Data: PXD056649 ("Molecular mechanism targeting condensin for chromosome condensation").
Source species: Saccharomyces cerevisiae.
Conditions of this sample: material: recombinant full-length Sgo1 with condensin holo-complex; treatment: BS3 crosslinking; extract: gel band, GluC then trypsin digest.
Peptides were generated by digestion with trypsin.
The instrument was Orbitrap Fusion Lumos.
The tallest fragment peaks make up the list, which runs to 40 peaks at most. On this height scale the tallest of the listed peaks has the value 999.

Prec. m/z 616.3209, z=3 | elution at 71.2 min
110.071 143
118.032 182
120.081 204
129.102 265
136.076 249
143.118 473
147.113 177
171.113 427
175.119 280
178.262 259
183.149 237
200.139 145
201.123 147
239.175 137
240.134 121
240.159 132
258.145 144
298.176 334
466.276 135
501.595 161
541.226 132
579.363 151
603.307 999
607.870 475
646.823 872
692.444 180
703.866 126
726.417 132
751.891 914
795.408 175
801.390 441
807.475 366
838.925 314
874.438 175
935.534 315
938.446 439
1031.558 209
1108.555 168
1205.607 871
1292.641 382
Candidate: VASSPISPGLHSTQYFR, probability 99%
Modified residues: none
Elemental formula: C83H127N23O25
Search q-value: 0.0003
Protein's organism: Saccharomyces cerevisiae
Fragment matches:
110.071 → imm. H
120.081 → imm. F
136.076 → imm. Y
143.118 → a2
171.113 → b2
175.119 → y1
201.123 → internal-IS
240.134 → b3-H2O
258.145 → b3
298.176 → internal-SPI
603.307 → y10++
646.823 → y11++
751.891 → y13++
795.408 → y14++
801.390 → y6
838.925 → y15++
874.438 → y16++
938.446 → y7
1108.555 → y9
1205.607 → y10
1292.641 → y11